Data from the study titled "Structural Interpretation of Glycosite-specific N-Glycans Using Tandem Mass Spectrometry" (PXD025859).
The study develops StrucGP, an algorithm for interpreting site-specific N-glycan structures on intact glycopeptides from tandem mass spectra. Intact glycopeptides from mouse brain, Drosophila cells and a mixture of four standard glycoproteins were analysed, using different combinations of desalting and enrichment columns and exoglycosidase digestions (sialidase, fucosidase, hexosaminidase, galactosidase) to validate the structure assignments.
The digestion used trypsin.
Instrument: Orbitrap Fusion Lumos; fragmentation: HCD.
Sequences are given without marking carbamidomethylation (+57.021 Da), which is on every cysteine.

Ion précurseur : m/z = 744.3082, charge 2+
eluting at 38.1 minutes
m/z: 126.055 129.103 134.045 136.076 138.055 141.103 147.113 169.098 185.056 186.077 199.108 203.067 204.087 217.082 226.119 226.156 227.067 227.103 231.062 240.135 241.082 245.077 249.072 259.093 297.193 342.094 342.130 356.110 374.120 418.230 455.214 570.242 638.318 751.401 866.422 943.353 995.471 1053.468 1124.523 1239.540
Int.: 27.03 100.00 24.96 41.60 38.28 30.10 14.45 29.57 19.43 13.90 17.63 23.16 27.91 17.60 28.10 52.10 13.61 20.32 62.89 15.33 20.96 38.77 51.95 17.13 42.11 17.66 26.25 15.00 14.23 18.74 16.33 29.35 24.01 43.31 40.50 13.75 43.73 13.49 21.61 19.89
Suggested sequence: APKPEDIDEEDDD (firm)
Molecular formula: C60H90N14O30
Precursor error: +4.8 ppm
Explained intensity: 47%
Bond coverage: 9 of 12
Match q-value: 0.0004
Order not fixed by the main ion series: A1-P2, P4-D6
Explained peaks: 134.045 = y1 | 141.103 = a2 | 169.098 = b2 | 231.062 = y2-H2O | 249.072 = y2 | 297.193 = b3 | 342.130 = internal PED | 356.110 = internal DEE-H2O | 374.120 = internal DEE | 455.214 = internal PEDI | 570.242 = internal PEDID | 638.318 = b6 | 751.401 = b7 | 866.422 = b8 | 995.471 = b9 | 1124.523 = b10 | 1239.540 = b11